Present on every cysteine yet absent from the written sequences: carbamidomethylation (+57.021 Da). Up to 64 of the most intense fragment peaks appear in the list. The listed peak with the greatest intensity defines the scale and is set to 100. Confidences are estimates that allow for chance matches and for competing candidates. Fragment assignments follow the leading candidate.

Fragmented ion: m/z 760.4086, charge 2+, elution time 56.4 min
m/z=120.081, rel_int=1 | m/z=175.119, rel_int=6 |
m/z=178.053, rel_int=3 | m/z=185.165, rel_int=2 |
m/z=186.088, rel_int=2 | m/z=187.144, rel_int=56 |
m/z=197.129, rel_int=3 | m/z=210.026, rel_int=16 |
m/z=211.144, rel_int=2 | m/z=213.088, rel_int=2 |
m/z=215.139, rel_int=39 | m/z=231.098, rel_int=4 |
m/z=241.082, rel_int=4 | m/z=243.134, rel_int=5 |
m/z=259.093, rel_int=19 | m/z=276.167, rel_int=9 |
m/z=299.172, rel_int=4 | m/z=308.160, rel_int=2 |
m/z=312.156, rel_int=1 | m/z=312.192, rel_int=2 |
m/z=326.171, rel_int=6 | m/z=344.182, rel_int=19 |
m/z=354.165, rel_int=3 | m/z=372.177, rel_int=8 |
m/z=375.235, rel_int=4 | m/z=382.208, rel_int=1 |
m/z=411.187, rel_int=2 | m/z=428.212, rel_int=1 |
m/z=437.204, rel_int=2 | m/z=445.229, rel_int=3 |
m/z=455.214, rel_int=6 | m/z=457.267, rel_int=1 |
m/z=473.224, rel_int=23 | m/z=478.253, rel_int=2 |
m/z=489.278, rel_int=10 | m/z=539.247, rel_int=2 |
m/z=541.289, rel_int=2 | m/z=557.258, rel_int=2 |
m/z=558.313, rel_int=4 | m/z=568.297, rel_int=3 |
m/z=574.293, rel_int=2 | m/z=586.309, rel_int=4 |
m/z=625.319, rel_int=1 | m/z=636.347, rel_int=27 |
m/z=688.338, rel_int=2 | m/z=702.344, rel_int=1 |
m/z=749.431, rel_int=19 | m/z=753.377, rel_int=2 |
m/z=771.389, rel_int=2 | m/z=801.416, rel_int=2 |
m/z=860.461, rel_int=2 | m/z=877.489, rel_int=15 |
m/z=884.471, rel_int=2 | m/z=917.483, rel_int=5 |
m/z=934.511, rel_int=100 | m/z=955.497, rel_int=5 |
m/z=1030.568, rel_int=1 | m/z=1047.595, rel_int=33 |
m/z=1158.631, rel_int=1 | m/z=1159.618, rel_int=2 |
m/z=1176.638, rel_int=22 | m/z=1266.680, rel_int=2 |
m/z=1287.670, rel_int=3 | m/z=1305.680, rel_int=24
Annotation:
m/z 175.119: y1 +R
m/z 276.167: y2 +T
m/z 375.235: y3 +V
m/z 489.278: y4 +N
m/z 636.347: y5 +F
m/z 749.431: y6 +I
m/z 877.489: y7 +Q
m/z 934.511: y8 +G
m/z 1047.595: y9 +I
m/z 1176.638: y10 +E
m/z 1305.680: y11 +E
m/z 215.139: b2 +TL
m/z 344.182: b3 +E
m/z 473.224: b4 +E
m/z 586.309: b5 +I
m/z 771.389: b7 +GQ
m/z 884.471: b8 +I
m/z 860.461: y7-NH3
m/z 917.483: y8-NH3
m/z 1030.568: y9-NH3
m/z 1158.631: y10-H2O
m/z 1159.618: y10-NH3
m/z 1287.670: y11-H2O
m/z 197.129: b2-H2O
m/z 326.171: b3-H2O
m/z 455.214: b4-H2O
m/z 568.297: b5-H2O
m/z 625.319: b6-H2O
m/z 753.377: b7-H2O
m/z 187.144: a2
m/z 445.229: a4
m/z 558.313: a5
m/z 186.088: internal-GQ
m/z 231.098: internal-EE-CO
m/z 241.082: internal-EE-H2O
m/z 243.134: internal-LE
m/z 259.093: internal-EE
m/z 299.172: internal-IGQ
m/z 354.165: internal-LEE-H2O
m/z 372.177: internal-LEE
m/z 428.212: internal-EIGQ
m/z 120.081: F immonium
ID: TLEEIGQIFNVTR [99%]
PTMs: none
Molecular formula: C67H110N18O22
Precursor neutral mass: 1518.803 Da

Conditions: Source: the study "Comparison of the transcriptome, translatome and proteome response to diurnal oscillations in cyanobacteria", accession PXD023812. The analysed material came from Synechocystis sp. PCC 6803 substr. GT-I. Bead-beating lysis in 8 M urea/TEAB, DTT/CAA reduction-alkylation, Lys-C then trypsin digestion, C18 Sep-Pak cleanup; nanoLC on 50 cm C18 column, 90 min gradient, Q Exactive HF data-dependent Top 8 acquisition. Recorded for this sample: strain: PCC 6803 substrain GT-I; material: cells; medium: BG-11; setting: turbidostat photobioreactor, artificial day-night light regime, 7% CO2. The peptides result from digestion with trypsin. The peptide ions were fragmented by HCD; the mass spectrometer was Q Exactive HF.